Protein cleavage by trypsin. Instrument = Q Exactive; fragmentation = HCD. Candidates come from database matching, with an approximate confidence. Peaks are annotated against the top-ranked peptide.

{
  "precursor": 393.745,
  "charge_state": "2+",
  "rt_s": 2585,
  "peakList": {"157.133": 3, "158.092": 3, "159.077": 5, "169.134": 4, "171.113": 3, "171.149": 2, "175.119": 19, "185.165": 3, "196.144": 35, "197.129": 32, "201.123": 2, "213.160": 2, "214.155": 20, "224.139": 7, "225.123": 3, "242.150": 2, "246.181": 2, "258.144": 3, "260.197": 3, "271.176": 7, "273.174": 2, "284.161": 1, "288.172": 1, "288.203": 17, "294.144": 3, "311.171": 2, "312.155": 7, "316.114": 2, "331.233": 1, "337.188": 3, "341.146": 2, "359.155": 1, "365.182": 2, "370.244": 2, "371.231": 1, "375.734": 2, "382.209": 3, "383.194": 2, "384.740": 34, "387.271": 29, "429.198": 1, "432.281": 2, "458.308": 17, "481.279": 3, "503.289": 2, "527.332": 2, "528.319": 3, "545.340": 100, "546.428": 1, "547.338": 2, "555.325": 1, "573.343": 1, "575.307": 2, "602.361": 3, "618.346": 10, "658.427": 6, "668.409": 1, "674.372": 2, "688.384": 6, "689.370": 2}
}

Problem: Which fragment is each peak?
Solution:
y(1): 175.119
y(2): 288.203
y(3): 387.271
y(4): 458.308
y(5): 545.340
y(5)^2: 273.174
y(6): 658.427
b(2): 242.150
y(1)-NH3: 158.092
y(2)-NH3: 271.176
y(3)-NH3: 370.244
y(5)-H2O: 527.332
y(5)-NH3: 528.319
b(2)-H2O: 224.139
b(2)-NH3: 225.123
b(3)-H2O: 311.171
b(3)-NH3: 312.155
b(4)-H2O: 382.209
b(4)-NH3: 383.194
b(5)-H2O: 481.279
a(2): 214.155
p-H2O^2: 384.740
internal SA: 159.077
internal AV: 171.113
internal VL-CO: 185.165
internal IS: 201.123
internal VL: 213.160
internal SAV: 258.144
internal ISAV: 371.231

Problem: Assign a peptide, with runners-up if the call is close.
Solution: QISAVLR
Confidence: 0.99

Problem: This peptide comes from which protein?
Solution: Lon protease (lon, O66605), residues 562 to 568.

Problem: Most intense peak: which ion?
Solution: That's y(5) at m/z 545.340, in other words the last 5 residues (SAVLR), charge 1+.